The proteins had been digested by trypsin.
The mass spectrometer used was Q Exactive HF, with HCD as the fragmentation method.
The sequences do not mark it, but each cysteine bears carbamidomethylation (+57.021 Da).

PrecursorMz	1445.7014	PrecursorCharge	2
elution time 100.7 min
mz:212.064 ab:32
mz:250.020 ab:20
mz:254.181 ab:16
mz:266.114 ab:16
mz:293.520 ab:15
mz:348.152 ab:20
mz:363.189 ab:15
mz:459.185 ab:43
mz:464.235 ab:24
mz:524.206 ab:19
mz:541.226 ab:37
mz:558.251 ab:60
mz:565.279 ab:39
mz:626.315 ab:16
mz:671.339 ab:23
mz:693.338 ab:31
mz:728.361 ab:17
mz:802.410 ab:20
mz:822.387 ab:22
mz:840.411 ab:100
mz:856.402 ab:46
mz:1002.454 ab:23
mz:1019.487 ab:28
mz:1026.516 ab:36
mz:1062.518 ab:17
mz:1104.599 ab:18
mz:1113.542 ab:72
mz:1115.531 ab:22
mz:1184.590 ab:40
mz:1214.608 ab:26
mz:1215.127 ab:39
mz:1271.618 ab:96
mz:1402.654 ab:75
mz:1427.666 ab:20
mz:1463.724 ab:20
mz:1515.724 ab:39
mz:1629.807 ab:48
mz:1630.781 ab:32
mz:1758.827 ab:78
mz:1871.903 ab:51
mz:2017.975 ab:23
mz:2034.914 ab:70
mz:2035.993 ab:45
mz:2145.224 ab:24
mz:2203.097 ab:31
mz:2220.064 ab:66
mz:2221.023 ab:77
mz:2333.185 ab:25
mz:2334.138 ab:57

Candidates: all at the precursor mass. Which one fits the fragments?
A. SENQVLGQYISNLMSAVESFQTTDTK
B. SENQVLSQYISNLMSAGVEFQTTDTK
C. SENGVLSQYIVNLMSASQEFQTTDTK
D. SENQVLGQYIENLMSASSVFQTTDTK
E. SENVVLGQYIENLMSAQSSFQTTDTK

The answer is D. Count of matched b and y ions: 14 for A, 9 for B, 5 for C, 21 for D and 5 for E.

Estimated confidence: firm
Labelled peaks: 363.189 is y3; 459.185 is b4; 464.235 is y4; 541.226 is b5-NH3; 558.251 is b5; 565.279 is y5; 671.339 is b6; 693.338 is y6; 728.361 is b7; 822.387 is y7-H2O; 840.411 is y7; 856.402 is b8; 1002.454 is b9-NH3; 1019.487 is b9; 1026.516 is y9; 1113.542 is y10; 1115.531 is b10-NH3; 1184.590 is y11; 1271.618 is y12; 1402.654 is y13; 1515.724 is y14; 1629.807 is y15; 1758.827 is y16; 1871.903 is y17; 2017.975 is y18-NH3; 2220.064 is y20